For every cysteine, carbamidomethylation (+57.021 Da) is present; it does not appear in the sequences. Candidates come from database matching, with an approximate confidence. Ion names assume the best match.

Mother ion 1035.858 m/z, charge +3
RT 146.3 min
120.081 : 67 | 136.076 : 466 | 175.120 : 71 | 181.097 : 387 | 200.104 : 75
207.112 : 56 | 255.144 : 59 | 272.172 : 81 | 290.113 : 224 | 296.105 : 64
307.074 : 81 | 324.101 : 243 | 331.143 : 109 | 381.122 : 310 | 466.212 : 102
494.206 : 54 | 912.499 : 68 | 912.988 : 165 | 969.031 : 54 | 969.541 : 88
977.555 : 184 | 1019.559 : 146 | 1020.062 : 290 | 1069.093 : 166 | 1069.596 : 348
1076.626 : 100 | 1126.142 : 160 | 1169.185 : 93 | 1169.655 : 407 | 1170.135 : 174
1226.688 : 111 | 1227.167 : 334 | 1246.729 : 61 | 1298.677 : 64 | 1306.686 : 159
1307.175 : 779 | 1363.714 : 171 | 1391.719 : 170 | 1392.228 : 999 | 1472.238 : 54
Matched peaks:
175.120  y1
272.172  y2
977.555  y9
1076.626  y10
1246.729  y12
912.499  y16 2+
969.031  y17 2+
1019.559  y18 2+
1069.093  y19 2+
1306.686  y23 2+
324.101  b2
381.122  b3
494.206  b4
255.144  y2-NH3
296.105  a2
466.212  a4
331.143  CGL internal
120.081  imm(F)
136.076  imm(Y)
969.541  y17 2+ M+1
1020.062  y18 2+ M+1
1069.596  y19 2+ M+1
Shortlist: {"YCGLCDSIVTIYREEGIVGFFAGLIPR": "99%"}
Modifications: only the fixed ones
Formula: C141H217N35O40S2
Calculated monoisotopic mass: 3104.5463 Da
Share of listed intensity explained: 42%
Bond coverage: 12 of 26
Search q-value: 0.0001
Order not shown by the fragments: Y1-C2, C5-I8, Y12-E15, G16-I17, G19-I25

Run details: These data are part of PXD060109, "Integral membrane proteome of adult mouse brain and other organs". The sample was prepared from Mus musculus. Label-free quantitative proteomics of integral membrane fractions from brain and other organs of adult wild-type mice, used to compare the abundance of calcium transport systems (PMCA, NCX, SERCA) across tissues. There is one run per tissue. Sample details: genotype: wild type; material: bladder; extract: integral membrane fraction (carbonate-extracted); time: adult. The digesting enzyme was trypsin.